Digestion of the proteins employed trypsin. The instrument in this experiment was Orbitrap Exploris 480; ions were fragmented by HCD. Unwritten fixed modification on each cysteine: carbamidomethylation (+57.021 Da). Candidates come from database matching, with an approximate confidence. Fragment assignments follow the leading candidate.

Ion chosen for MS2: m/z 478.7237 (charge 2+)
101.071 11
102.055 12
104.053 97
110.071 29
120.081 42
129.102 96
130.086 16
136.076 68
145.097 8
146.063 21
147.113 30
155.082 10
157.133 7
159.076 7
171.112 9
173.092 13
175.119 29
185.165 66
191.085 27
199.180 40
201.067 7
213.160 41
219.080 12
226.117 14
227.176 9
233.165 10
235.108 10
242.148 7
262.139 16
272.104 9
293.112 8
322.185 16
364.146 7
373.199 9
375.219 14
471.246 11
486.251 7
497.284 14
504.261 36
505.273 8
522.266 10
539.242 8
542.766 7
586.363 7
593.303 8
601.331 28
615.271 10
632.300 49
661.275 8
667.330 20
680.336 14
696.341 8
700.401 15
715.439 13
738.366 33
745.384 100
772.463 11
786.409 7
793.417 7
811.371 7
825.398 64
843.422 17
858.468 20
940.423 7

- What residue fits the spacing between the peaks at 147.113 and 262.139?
  The peaks are 115.026 apart, matching aspartate (D) with residue mass 115.027.

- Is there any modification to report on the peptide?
  No, nothing to report.

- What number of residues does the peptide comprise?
  8 residues.

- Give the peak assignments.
  m/z 147.113: y1 +K
m/z 262.139: y2 +D
m/z 504.261: y4 +EL
m/z 667.330: y5 +Y
m/z 738.366: y6 +A
m/z 825.398: y7 +S
m/z 219.080: b2 +MS
m/z 129.102: y1-H2O
m/z 130.086: y1-NH3
m/z 486.251: y4-H2O
m/z 201.067: b2-H2O
m/z 272.104: b3-H2O
m/z 191.085: a2
m/z 102.055: imm(E)
m/z 104.053: imm(M)
m/z 136.076: imm(Y)

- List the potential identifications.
  MSAYELDK (confidence 99%)
Probable second peptide in the scan: IPM(ox)HEMSAAEFR (3+, m/z 478.89): y1 175.119, y2 322.185, y4 522.266, y5 593.303, y6 680.336, y7 811.371, y8 940.423